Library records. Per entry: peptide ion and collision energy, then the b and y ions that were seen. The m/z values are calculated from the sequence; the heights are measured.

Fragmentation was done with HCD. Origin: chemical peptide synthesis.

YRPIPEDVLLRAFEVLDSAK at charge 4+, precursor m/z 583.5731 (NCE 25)
```
147.113/0.01 y1+
265.658/0.02 b4++
267.150/0.03 y5++
305.182/0.04 y3+
314.184/0.21 b5++
316.684/0.04 y6++
320.172/0.04 b2+
378.706/0.14 b6++
379.208/0.05 y10+++
417.224/0.01 b3+
420.209/0.09 y4+
436.219/0.18 b7++
451.594/0.01 b11+++
454.598/0.04 y12+++
485.753/0.23 b8++
487.621/0.04 y13+++
525.963/0.01 y14+++
530.309/0.59 b4+
533.293/0.13 y5+
542.295/0.06 b9++
568.309/0.07 y10++
601.328/0.50 y16+++
624.851/0.55 y11++
632.361/0.08 y6+
676.888/0.01 b11++
681.393/1.00 y12++
712.406/0.04 b12++
723.407/0.01 y19+++
730.927/0.22 y13++
756.404/0.09 b6+
761.404/0.03 y7+
785.941/0.03 b13++
788.441/0.50 y14++
850.462/0.12 b14++
852.962/0.16 y15++
871.431/0.28 b7+
899.996/0.05 b15++
901.488/0.12 y16++
970.499/0.08 b8+
```

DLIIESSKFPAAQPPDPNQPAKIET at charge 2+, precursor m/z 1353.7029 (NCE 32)
```
229.118/0.44 b2+
342.202/1.00 b3+
455.286/0.38 b4+
490.287/0.17 y4+
584.329/0.30 b5+
658.377/0.52 y6+
671.361/0.16 b6+
758.393/0.06 b7+
786.436/0.03 y7+
837.428/0.01 y16++
886.488/0.10 b8+
900.479/0.02 y8+
975.010/0.02 y18++
997.531/0.90 y9+
1018.526/0.02 y19++
1033.556/0.52 b9+
1062.042/0.02 y20++
1112.558/0.02 y10+
1126.563/0.02 y21++
1130.609/0.02 b10+
1201.646/0.03 b11+
1209.611/0.05 y11+
1272.683/0.04 b12+
1306.664/0.45 y12+
1400.742/0.09 b13+
```

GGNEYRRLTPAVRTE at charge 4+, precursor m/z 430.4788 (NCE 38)
```
115.050/0.16 b2+
148.060/1.00 y1+
229.093/0.04 b3+
249.108/0.14 y2+
316.167/0.02 b8+++
336.687/0.09 y6++
339.154/0.12 b6++
405.209/0.46 y3+
417.204/0.12 b7++
454.593/0.16 y11+++
473.746/0.18 b8++
490.936/0.03 b13+++
497.607/0.06 y12+++
504.278/0.79 y4+
524.270/0.43 b9++
524.618/0.05 b14+++
535.622/0.28 y13+++
554.629/0.31 y14+++
575.315/0.39 y5+
608.315/0.06 b11++
672.367/0.42 y6+
773.415/0.04 y7+
886.499/0.03 y8+
```

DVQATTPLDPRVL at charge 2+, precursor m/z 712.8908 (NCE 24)
```
132.102/0.01 y1+
215.103/0.13 b2+
231.170/0.01 y2+
343.161/0.34 b3+
405.248/0.04 y7++
414.198/0.30 b4+
455.771/0.01 y8++
484.324/1.00 y4+
515.246/0.17 b5+
605.843/0.13 y11++
616.294/0.09 b6+
647.344/0.03 b12++
809.488/0.95 y7+
910.536/0.37 y8+
941.457/0.02 b9+
1011.583/0.30 y9+
1082.620/0.19 y10+
1210.679/0.03 y11+
```

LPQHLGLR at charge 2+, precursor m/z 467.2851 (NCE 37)
```
175.119/0.31 y1+
211.144/0.07 b2+
298.187/0.38 y5++
345.224/0.41 y3+
410.743/0.41 y7++
458.309/0.59 y4+
595.367/1.00 y5+
723.426/0.55 y6+
820.479/0.28 y7+
```

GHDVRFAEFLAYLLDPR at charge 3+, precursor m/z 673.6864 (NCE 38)
```
175.119/0.13 y1+
195.088/0.07 b2+
272.172/1.00 y2+
283.146/0.01 b5++
310.115/0.02 b3+
356.680/0.01 b6++
392.198/0.02 b7++
409.183/0.01 b4+
456.720/0.11 b8++
500.283/0.02 y4+
530.254/0.15 b9++
565.284/0.01 b5+
586.796/0.06 b10++
613.367/0.03 y5+
622.315/0.05 b11++
703.846/0.01 b12++
712.353/0.01 b6+
776.430/0.05 y6+
783.390/0.02 b7+
847.467/0.06 y7+
912.432/0.14 b8+
960.551/0.01 y8+
1059.501/0.10 b9+
1172.585/0.02 b10+
1243.622/0.03 b11+
1406.685/0.01 b12+
```

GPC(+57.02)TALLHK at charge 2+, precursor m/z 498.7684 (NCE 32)
```
147.113/0.31 y1+
155.081/0.63 b2+
284.172/0.75 y2+
315.112/0.49 b3+
397.256/0.27 y3+
416.160/0.05 b4+
421.731/0.11 y7++
425.716/0.02 b8++
470.258/0.60 y8++
487.197/0.04 b5+
510.340/0.25 y4+
581.377/0.44 y5+
600.281/0.06 b6+
682.425/0.95 y6+
713.365/0.06 b7+
842.455/1.00 y7+
850.424/0.11 b8+
```

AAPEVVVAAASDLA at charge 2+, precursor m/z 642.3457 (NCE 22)
```
203.139/0.45 y2+
318.166/0.09 y3+
369.177/0.08 b4+
405.198/0.24 y4+
468.245/0.43 b5+
476.235/0.39 y5+
547.272/0.38 y6+
567.314/1.00 b6+
618.309/0.62 y7+
666.382/0.96 b7+
717.378/0.35 y8+
737.419/0.66 b8+
808.456/0.58 b9+
816.446/0.12 y9+
879.493/0.40 b10+
1081.552/0.64 b12+
```

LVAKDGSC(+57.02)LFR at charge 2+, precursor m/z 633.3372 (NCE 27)
```
175.119/0.10 y1+
213.160/0.31 b2+
284.197/0.07 b3+
322.187/0.03 y2+
412.292/0.02 b4+
491.742/0.39 y8++
527.261/1.00 y9++
576.795/0.28 y10++
595.302/0.03 y4+
682.334/0.07 y5+
739.356/0.29 y6+
854.383/0.81 y7+
982.477/0.22 y8+
1053.515/0.60 y9+
```

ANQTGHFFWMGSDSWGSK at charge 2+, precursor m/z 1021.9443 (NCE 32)
```
147.113/0.28 y1+
186.087/0.16 b2+
234.145/0.42 y2+
291.166/1.00 y3+
314.146/0.19 b3+
415.194/0.11 b4+
472.215/0.06 b5+
477.246/0.54 y4+
564.278/0.88 y5+
609.274/0.74 b6+
679.305/0.24 y6+
756.342/0.80 b7+
766.337/0.24 y7+
786.340/0.29 y13++
814.851/0.09 y14++
823.358/0.93 y8+
865.375/0.16 y15++
903.411/0.51 b8+
929.404/0.06 y16++
954.399/0.84 y9+
1089.490/0.45 b9+
1140.478/0.84 y10+
1220.531/0.32 b10+
1277.552/0.12 b11+
1287.546/0.92 y11+
1364.584/0.06 b12+
1434.615/0.85 y12+
1479.611/0.29 b13+
1566.643/0.15 b14+
1571.674/0.20 y13+
1628.695/0.39 y14+
1729.743/0.14 y15+
1752.722/0.06 b15+
```